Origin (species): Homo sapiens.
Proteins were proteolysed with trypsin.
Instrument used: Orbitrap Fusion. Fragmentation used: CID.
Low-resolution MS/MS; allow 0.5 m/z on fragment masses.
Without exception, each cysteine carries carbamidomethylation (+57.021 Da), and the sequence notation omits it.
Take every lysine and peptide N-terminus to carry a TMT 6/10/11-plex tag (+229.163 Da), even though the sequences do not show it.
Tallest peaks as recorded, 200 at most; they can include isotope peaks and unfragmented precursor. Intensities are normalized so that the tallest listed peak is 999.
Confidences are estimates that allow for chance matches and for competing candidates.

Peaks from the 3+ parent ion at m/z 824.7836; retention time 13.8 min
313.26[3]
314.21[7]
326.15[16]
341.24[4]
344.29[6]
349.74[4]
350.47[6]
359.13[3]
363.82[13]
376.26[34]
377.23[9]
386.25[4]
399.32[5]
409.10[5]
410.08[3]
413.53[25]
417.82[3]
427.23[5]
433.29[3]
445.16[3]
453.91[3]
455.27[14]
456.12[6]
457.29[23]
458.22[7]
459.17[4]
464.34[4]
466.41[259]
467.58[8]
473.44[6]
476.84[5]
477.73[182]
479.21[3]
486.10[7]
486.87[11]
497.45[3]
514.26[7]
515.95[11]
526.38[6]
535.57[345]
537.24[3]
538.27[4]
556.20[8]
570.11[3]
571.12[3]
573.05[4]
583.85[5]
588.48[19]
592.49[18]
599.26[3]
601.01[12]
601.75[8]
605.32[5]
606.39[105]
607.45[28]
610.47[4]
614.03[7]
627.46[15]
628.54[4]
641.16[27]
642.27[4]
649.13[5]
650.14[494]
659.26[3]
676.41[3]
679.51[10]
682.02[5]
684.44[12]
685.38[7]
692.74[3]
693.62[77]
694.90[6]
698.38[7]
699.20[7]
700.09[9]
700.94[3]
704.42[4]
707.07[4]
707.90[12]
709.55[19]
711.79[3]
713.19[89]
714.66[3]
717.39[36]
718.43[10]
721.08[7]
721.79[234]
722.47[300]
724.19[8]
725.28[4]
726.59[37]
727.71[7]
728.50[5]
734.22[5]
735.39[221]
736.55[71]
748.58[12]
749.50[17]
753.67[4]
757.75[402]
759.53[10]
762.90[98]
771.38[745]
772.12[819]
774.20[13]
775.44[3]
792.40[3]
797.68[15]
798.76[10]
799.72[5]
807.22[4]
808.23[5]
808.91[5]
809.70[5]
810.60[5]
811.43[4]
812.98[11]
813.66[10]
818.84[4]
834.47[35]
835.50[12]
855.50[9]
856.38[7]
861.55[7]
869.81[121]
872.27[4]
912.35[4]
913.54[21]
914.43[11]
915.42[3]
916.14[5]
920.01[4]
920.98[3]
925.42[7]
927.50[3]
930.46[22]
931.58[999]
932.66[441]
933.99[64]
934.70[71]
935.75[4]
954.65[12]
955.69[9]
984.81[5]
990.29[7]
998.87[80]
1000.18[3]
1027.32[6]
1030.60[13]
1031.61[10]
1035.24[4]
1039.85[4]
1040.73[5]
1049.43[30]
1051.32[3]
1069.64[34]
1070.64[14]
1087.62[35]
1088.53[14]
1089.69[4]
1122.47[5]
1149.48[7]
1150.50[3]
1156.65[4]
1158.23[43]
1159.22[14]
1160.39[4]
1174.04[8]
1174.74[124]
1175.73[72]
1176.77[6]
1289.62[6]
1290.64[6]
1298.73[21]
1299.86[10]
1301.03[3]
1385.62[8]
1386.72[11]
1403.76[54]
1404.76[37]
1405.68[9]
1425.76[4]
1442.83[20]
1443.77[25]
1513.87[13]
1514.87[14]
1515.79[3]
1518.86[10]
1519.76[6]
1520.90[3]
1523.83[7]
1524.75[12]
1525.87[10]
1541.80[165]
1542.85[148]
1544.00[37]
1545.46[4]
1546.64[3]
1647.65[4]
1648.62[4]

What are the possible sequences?
  RGALVVEDNDSGVPVEETK (prob. 0.99)

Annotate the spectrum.
y1 = 376.26; y3 = 606.39; y4 = 735.39; y5 = 834.47; y6 = 931.58; y6++ = 466.41; y8 = 1087.62; y9 = 1174.74; y11 = 1403.76; b5 = 726.59; b6++ = 413.53; b7++ = 477.73; b8++ = 535.57; b10 = 1298.73; b10++ = 650.14; b12 = 1442.83; b12++ = 721.79; b13 = 1541.80; b13++ = 771.38; b15++ = 869.81; b16++ = 933.99; b17++ = 998.87; y4-H2O = 717.39; y6-H2O = 913.54; b12-H2O++ = 713.19; b13-NH3++ or b13-H2O++ = 762.90; y1 iso1 = 377.23; y3 iso1 = 607.45; y4-H2O iso1 = 718.43; b5 iso1 = 727.71; y4 iso1 = 736.55; y5 iso1 = 835.50; y6-H2O iso1 = 914.43; y6 iso1 = 932.66; y8 iso1 = 1088.53; y9 iso1 = 1175.73; b10 iso1 = 1299.86; y11 iso1 = 1404.76; b13 iso1 = 1542.85